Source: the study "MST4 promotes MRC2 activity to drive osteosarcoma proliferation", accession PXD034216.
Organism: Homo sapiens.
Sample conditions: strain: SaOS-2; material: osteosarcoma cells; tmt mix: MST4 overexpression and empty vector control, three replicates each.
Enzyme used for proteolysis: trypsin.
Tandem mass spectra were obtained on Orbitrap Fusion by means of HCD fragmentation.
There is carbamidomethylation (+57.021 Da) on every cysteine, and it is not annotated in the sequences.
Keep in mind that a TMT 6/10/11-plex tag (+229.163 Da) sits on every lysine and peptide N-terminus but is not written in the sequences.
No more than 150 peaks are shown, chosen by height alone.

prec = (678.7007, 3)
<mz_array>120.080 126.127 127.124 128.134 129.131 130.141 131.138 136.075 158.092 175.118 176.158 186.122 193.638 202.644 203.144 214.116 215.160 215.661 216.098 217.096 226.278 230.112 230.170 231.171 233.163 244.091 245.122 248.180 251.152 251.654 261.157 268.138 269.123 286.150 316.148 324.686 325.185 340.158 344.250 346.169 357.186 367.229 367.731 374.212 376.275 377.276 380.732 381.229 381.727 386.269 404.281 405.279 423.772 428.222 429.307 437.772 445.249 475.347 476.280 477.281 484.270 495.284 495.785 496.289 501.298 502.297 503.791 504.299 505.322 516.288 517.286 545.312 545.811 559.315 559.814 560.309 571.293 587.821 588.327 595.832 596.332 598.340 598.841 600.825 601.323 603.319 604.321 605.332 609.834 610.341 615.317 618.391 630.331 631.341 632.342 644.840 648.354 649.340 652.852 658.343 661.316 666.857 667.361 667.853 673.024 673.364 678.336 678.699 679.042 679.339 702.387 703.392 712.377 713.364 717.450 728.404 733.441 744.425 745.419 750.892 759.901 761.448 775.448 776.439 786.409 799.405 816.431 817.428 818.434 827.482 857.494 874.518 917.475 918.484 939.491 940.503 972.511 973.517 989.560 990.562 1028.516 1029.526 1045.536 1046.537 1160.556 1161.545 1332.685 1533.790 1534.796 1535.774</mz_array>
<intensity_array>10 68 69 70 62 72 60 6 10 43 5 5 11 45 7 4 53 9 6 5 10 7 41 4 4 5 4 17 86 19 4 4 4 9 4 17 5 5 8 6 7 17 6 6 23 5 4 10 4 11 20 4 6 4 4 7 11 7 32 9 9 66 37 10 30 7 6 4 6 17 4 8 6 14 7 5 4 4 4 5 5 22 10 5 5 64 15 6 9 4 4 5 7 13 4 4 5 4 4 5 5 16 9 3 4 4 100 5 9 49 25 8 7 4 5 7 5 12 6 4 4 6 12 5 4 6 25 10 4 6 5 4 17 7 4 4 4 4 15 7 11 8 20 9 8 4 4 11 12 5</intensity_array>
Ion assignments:
m/z 120.080: F immonium
m/z 126.127: reporter
m/z 127.124: reporter
m/z 128.134: reporter
m/z 129.131: reporter
m/z 130.141: reporter
m/z 131.138: reporter
m/z 158.092: y1-NH3
m/z 175.118: y1
m/z 186.122: int. NV-CO
m/z 193.638: b1++
m/z 214.116: int. NV
m/z 216.098: int. TN
m/z 230.112: int. QT
m/z 230.170: cleaved tag
m/z 231.171: cleaved tag M+1
m/z 233.163: int. FI-CO
m/z 244.091: int. DQ
m/z 251.152: b2++
m/z 251.654: b2++ M+1
m/z 261.157: int. FI
m/z 286.150: y2-NH3
m/z 324.686: b3++
m/z 325.185: b3++ M+1
m/z 357.186: y3-NH3
m/z 374.212: y3
m/z 381.229: b4++
m/z 381.727: b4++ M+1
m/z 386.269: b1
m/z 428.222: y4-NH3
m/z 437.772: b5++
m/z 445.249: y4
m/z 484.270: b2-NH3
m/z 495.284: b6++
m/z 495.785: b6++ M+1
m/z 496.289: b6++ M+2
m/z 501.298: b2
m/z 502.297: b2 M+1
m/z 516.288: y5
m/z 559.315: b7++
m/z 559.814: b7++ M+1
m/z 600.825: b8-H2O++
m/z 601.323: b8-NH3++
m/z 603.319: y6
m/z 604.321: y6 M+1
m/z 609.834: b8++
m/z 610.341: b8++ M+1
m/z 631.341: b3-NH3
m/z 632.342: b3-NH3 M+1
m/z 648.354: b3
m/z 658.343: b9-NH3++
m/z 666.857: b9++
m/z 667.361: b9++ M+1
m/z 673.024: parent-NH3+++
m/z 673.364: parent-NH3+++ M+1
m/z 678.699: parent+++
m/z 702.387: y7
m/z 703.392: y7 M+1
m/z 744.425: b4-NH3
m/z 750.892: b11-H2O++
m/z 759.901: b11++
m/z 761.448: b4
m/z 786.409: b12-H2O++
m/z 799.405: y8-NH3
m/z 816.431: y8
m/z 817.428: y8 M+1
m/z 818.434: y8 M+2
m/z 857.494: b5-NH3
m/z 917.475: y9
m/z 918.484: y9 M+1
m/z 989.560: b6
m/z 990.562: b6 M+1
m/z 1028.516: y10-NH3
m/z 1029.526: y10-NH3 M+1
m/z 1045.536: y10
m/z 1046.537: y10 M+1
m/z 1160.556: y11
m/z 1533.790: y14
m/z 1534.796: y14 M+1
Peptide: RN[+0.9840]FILDQTNVSAAAQR, confident
Modified residues: deamidation on N2
Calculated monoisotopic mass: 2033.0857 Da
Error: -2.7 ppm
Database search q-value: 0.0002
Observed mass: 2033.080 Da